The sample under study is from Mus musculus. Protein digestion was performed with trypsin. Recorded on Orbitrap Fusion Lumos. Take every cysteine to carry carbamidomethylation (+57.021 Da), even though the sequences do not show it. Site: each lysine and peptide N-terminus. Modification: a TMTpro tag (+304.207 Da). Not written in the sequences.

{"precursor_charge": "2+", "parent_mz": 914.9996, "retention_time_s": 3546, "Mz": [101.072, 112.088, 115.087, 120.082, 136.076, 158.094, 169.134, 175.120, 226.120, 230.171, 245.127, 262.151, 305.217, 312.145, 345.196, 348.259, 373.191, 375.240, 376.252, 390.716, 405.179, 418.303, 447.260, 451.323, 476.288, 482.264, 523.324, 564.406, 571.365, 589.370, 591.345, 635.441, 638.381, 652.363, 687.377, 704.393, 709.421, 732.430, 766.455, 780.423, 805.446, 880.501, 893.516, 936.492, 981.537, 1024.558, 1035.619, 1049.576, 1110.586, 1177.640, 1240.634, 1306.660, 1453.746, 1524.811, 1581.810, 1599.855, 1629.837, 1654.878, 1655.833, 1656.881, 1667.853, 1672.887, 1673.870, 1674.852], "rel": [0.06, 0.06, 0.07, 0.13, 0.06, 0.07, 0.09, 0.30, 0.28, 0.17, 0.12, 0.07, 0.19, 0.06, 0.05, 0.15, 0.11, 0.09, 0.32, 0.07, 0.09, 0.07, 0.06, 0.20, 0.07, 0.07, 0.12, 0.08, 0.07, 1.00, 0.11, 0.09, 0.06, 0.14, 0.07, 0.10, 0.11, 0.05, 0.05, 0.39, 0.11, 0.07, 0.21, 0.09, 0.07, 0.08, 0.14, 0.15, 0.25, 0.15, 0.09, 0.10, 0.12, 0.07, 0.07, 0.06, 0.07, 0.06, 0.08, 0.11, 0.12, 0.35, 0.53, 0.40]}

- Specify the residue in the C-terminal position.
  Arginine (R).

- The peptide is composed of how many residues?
  Residue count: 13.

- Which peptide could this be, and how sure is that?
  AFEQLMTDLTLSR
Confidence: 0.99
Alternatives: none in contention

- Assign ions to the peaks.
  589.370 y5, 780.423 b4, 376.252 b1, 175.120 y1, 893.516 b5, 305.217 tag ion, 1049.576 y9, 348.259 a1, 1177.640 y10, 652.363 b3, 120.082 immonium F, 1453.746 y12, 245.127 y2-NH3, 523.324 b2, 373.191 int(QLM), 805.446 y7, 704.393 y6, 1306.660 y11, 936.492 y8, 375.240 y3, 405.179 int(FEQ), 1240.634 b8, 1024.558 b6, 571.365 y5-H2O, 476.288 y4, 262.151 y2, 158.094 y1-NH3, 687.377 y6-NH3, 101.072 immonium Q, 112.088 immonium R-NH3, 1654.878 b12

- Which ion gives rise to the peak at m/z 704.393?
  That's y6 at m/z 704.393, in other words the last 6 residues (DLTLSR), charge 1+.